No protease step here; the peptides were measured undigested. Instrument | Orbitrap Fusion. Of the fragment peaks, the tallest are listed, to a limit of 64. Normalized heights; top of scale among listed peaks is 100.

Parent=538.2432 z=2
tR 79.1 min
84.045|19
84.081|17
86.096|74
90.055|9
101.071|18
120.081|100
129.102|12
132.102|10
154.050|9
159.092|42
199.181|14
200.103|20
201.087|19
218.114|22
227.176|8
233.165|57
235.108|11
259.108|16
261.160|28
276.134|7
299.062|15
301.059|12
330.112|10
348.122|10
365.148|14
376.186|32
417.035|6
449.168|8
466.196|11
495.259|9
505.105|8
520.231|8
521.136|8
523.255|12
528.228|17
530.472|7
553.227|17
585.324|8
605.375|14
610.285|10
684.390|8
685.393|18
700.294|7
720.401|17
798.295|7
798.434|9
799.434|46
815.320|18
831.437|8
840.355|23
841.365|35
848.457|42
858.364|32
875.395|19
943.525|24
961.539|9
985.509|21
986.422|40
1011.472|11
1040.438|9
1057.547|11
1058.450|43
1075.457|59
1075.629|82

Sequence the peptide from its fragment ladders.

Neutral mass 1074.472 Da (precursor m/z 538.2432, 2+).

y series, C-terminal residue first, counted from water plus a proton (19.018):
y1 90.055: +71.037 = A
y2 218.114: +128.059 = Q
y3 365.148: +147.034 = M(+15.99)
y4 466.196: +101.048 = T
y5 553.227: +87.031 = S
y6 700.294: +147.067 = F
y7 815.320: +115.026 = D
Between the last y ion and the whole peptide (MH+): 260.16 = a gap that fits F + L/I (order open)

Series: b; read from: N-terminus; start: a proton (1.007):
b2 261.160: +260.153 = a gap that fits F + L/I (order open)
b3 376.186: +115.026 = D
b4 523.255: +147.069 = F
b5 610.285: +87.030 = S
b7 858.364: +248.079 = a gap that fits M(+15.99) + T (order open)
b8 986.422: +128.058 = Q
(MH+ - H2O) less the final b ion: 71.05 = A

Sequence with mass gaps: [260.153]DFSTM(+15.99)QA.

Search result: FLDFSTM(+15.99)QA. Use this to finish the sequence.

260.153 Da is FL, whose residues add up to 260.152.
Its calculated mass is 1074.469 Da, and the precursor gives 1074.472.

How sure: almost certain
Assigned peaks: 84.05 imm(Q-NH3); 86.10 imm(L/I); 90.06 y1; 101.07 imm(Q); 120.08 imm(F); 200.10 y2-H2O; 201.09 y2-NH3; 218.11 y2; 233.17 a2; 235.11 int. FS; 261.16 b2; 348.12 y3-NH3; 365.15 y3; 376.19 b3; 449.17 y4-NH3; 466.20 y4; 495.26 a4; 523.26 b4; 553.23 y5; 610.29 b5; 700.29 y6; 798.30 y7-NH3; 815.32 y7; 840.36 b7-H2O; 858.36 b7; 986.42 b8
Likely also present: ILQDGRIFI [z=2] - 132.10 y1; 227.18 b2; 605.38 y5; 720.40 y6; 848.46 y7; 961.54 y8